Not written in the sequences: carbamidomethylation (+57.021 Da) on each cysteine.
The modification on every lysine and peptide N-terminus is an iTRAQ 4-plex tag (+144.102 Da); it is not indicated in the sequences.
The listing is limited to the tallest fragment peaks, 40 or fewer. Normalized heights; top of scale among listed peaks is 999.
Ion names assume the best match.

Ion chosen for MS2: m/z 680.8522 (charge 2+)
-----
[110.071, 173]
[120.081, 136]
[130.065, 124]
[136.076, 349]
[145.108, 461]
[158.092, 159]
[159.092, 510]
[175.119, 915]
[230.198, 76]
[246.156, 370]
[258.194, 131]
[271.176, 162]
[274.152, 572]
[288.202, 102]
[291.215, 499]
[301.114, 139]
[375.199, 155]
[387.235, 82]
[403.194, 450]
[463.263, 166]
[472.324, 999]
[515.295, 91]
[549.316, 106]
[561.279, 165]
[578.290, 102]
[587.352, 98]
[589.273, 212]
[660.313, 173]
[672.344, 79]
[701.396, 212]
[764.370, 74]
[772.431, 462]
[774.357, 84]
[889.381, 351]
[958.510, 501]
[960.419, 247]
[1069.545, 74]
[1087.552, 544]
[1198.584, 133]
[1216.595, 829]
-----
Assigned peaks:
ion	m/z
y1 +R	175.119
y2 +L	288.202
y4 +AL	472.324
y5 +D	587.352
y6 +N	701.396
y7 +A	772.431
y8 +W	958.510
y9 +E	1087.552
b1 +E	274.152
b2 +E	403.194
b3 +W	589.273
b4 +A	660.313
b5 +N	774.357
b6 +D	889.381
b7 +A	960.419
y1-NH3	158.092
y2-NH3	271.176
y9-H2O	1069.545
a1	246.156
a2	375.199
a3	561.279
prec-NH3^2+	672.344
internal-AND	301.114
imm(W)	159.092
whole tag	145.108
Candidate: EEWANDALLR
Confidence: 99%
Elemental formula: C57[13C]3H93N16[15N]O19; Matched intensity: 73%; Bonds covered: 9 of 9; Precursor neutral mass: 1359.690 Da

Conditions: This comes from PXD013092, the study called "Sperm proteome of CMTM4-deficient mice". The sample was taken from Mus musculus. Conditions of this sample: material: sperm; itraq mix: Cmtm4 knockout and wild type. Digestion was done with trypsin. The instrument was Q Exactive.